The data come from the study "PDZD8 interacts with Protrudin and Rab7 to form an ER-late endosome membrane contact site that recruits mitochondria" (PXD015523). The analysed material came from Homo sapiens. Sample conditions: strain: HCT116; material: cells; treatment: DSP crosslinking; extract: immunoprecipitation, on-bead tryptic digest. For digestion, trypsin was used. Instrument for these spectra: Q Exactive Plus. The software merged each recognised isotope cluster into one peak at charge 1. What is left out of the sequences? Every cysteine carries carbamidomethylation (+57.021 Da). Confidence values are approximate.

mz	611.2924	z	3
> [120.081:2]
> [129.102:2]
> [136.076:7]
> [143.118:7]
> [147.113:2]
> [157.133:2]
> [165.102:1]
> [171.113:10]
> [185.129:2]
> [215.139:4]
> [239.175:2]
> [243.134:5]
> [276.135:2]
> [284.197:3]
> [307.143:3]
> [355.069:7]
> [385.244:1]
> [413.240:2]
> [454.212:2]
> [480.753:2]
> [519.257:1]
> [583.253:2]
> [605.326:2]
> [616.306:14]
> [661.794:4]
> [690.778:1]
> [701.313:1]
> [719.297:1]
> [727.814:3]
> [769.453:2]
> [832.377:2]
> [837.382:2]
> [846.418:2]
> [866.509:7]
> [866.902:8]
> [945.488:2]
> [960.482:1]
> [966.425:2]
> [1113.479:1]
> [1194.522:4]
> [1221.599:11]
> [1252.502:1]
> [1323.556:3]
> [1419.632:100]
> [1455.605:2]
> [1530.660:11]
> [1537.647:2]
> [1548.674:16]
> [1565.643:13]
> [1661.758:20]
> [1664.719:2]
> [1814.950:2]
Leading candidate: VAIEPGAPRENDEFCK - near certain
Molecular formula: C78H122N22O27S; Monoisotopic mass: 1830.8570 Da; Error: -0.9 ppm; Share of listed intensity explained: 73%; Backbone bonds with an ion: 10 of 15; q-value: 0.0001; Protein: Sorbitol dehydrogenase (SORD, Q00796); Species: Homo sapiens; Measured neutral mass: 1830.855 Da
Peaks accounted for: 120.08: immonium F, 129.10: y1-H2O, 143.12: a2, 147.11: y1, 157.13: internal AI-CO, 171.11: b2, 185.13: internal AI, 215.14: internal IE-CO, 243.13: internal IE, 284.20: b3, 307.14: y2, 385.24: a4, 413.24: b4, 454.21: y3, 583.25: y4, 616.31: b12-H2O^2, 661.79: y11^2, 701.31: y12-H2O^2, 866.90: y15^2, 1194.52: y9, 1419.63: y12, 1530.66: y13-H2O, 1548.67: y13, 1661.76: y14